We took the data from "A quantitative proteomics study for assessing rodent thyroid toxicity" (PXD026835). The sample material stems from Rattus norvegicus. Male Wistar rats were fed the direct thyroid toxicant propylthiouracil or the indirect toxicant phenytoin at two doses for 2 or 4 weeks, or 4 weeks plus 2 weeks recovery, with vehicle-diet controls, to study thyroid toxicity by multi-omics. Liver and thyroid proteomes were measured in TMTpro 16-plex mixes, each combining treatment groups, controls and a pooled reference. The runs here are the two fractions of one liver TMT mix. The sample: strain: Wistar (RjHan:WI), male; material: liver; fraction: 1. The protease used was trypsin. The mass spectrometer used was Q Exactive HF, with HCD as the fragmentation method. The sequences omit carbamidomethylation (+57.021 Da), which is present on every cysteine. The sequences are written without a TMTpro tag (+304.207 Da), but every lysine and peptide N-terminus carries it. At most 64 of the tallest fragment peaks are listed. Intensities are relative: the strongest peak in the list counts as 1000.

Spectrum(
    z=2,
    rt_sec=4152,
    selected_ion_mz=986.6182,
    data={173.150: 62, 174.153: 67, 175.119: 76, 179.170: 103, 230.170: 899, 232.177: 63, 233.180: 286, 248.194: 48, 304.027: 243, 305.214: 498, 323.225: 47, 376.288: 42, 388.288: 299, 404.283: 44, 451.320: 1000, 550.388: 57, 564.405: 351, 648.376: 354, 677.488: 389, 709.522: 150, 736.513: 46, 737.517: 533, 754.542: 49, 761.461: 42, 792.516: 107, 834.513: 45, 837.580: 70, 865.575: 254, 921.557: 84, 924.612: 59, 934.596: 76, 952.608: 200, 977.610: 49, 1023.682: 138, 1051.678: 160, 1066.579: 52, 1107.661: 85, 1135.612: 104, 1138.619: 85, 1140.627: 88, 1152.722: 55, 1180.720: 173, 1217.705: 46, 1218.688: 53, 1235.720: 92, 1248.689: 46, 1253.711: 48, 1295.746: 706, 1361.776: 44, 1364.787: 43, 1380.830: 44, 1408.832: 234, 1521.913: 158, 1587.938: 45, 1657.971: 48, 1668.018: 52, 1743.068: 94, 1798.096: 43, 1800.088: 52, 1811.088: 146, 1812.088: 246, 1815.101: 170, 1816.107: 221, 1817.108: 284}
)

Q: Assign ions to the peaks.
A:
mz,ion
451.32,y1 +K
564.41,y2 +L
677.49,y3 +I
792.52,y4 +D
921.56,y5 +E
1107.66,y7 +SV
1235.72,y8 +Q
737.52,b1 +K
865.58,b2 +Q
952.61,b3 +S
1051.68,b4 +V
1180.72,b5 +E
1295.75,b6 +D
648.38,b6++
1408.83,b7 +I
1521.91,b8 +L
761.46,b8++
1217.71,y8-H2O
1218.69,y8-NH3
934.60,b3-H2O
709.52,a1
837.58,a2
924.61,a3
1023.68,a4
1152.72,a5
1380.83,a7
977.61,prec-H2O++
305.21,tag ion

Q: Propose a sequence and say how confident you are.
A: KQSVEDILK
How sure: 99%

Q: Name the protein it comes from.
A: Phosphoglucomutase-1 (Pgm1, A0ABZ3NNE4), residues 442 to 450.